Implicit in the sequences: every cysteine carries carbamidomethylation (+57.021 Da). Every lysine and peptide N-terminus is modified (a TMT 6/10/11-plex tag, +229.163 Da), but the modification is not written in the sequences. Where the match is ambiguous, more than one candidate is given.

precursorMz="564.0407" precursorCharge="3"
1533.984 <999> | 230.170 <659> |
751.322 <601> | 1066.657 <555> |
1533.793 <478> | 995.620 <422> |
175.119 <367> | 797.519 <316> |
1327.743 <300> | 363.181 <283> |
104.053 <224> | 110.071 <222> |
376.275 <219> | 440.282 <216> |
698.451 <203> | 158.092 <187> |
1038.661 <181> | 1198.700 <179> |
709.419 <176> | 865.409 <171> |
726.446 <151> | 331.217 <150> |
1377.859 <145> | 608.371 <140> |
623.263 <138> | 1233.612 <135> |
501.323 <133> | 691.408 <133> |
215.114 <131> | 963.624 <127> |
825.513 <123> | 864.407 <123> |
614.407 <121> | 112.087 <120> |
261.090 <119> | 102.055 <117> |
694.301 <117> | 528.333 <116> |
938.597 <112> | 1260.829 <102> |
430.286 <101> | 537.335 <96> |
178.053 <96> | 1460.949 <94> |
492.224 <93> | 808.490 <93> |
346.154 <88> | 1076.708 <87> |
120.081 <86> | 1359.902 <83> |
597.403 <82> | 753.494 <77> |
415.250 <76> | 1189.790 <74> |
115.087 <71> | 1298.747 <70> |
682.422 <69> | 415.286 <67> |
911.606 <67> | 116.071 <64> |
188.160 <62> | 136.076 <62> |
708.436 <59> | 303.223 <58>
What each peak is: y1 (376.275), y4 (963.624), y5 (1076.708), y6 (1189.790), y7 (1260.829), y8 (1359.902), b1 (331.217), b2 (430.286), b3 (501.323), b4 (614.407), a1 (303.223), imm. E (102.055), tag ion (230.170)
Candidate: TVALLTEKK
Estimated confidence: highly likely, 90%
Calculated mass: 1689.1009 Da
Precursor error: -0.4 ppm
Matched intensity: 18%
Backbone bonds with an ion: 6 of 8
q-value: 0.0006
Species: Homo sapiens
Stretches of unproven order: T6-K8

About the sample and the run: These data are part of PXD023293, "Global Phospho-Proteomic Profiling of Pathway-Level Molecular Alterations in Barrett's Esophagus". The sample was obtained from Homo sapiens. enzyme=trypsin. What were the spectra measured on? Q Exactive HF-X. Fragment peaks have been charge-reduced to 1+ wherever their charge could be determined.